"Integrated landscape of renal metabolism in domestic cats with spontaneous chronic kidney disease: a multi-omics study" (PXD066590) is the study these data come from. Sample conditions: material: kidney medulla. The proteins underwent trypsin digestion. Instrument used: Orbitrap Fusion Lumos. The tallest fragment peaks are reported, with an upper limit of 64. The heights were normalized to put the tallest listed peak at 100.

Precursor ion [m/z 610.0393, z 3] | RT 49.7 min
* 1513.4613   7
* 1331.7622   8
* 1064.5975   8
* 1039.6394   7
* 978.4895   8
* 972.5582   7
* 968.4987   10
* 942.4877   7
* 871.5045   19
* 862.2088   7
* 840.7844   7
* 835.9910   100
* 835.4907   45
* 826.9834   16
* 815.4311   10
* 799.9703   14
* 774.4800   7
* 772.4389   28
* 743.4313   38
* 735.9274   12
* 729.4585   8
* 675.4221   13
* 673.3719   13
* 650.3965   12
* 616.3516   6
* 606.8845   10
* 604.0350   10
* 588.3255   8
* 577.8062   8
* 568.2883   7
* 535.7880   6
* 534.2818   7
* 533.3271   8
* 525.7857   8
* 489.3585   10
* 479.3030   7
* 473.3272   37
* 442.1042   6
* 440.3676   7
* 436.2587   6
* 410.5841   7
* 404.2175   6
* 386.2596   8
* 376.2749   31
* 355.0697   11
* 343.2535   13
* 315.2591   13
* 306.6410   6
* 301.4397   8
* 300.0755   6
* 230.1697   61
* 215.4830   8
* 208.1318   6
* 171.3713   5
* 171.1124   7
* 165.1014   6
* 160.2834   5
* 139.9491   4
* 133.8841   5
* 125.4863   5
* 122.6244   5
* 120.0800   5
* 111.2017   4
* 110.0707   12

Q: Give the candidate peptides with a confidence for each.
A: (+229.16)-LGESGVVLSQRPK(+229.16)
Chance of being right: 0.99

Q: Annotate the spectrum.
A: y1 +K(+229.16) (376.27) | y2 +P (473.33) | y6(2+) (479.30) | y9(2+) +GVV (606.88) | y10(2+) +S (650.40) | y12(2+) +GE (743.43) | b1 +(+229.16)-L (343.25) | b4 +GES (616.35) | b5 +G (673.37) | b6 +V (772.44) | b7 +V (871.50) | y7-17 (1039.64) | a1 (315.26) | parent-18(3+) (604.04) | intact tag (230.17)

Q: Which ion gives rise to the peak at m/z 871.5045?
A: The ion at m/z 871.5045 is b7, corresponding to the first 7 residues (LGESGVV), charge 1+.